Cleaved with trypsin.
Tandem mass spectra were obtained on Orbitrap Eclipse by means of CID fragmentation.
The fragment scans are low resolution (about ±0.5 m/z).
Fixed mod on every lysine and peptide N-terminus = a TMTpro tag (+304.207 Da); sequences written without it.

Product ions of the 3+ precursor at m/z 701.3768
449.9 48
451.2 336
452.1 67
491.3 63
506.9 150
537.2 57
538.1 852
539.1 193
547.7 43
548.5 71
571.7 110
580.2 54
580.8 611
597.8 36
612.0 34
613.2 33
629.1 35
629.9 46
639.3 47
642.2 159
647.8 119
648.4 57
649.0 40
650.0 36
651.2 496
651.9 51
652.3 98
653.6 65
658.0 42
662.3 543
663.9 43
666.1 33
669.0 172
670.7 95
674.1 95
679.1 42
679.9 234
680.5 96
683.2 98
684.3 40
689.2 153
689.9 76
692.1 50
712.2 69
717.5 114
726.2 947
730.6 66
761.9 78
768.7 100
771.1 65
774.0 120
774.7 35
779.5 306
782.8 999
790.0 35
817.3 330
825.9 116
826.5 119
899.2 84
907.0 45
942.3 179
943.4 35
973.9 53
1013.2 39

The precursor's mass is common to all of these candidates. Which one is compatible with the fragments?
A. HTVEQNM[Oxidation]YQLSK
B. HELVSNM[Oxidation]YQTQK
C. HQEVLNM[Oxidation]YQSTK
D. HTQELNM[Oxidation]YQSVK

A fits best.

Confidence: 99%
Fragment matches: y1 (451.2), y1 iso1 (452.1), b6++ (506.9), y2 (538.1), y2 iso1 (539.1), b7-H2O++ (571.7), b7++ (580.8), b3 (642.2), y3 (651.2), b8++ (662.3), b9++ (726.2), y4 (779.5), b10++ (782.8), b11-H2O++ (817.3), b11++ (826.5), b5 (899.2), y5 (942.3), y5 iso1 (943.4)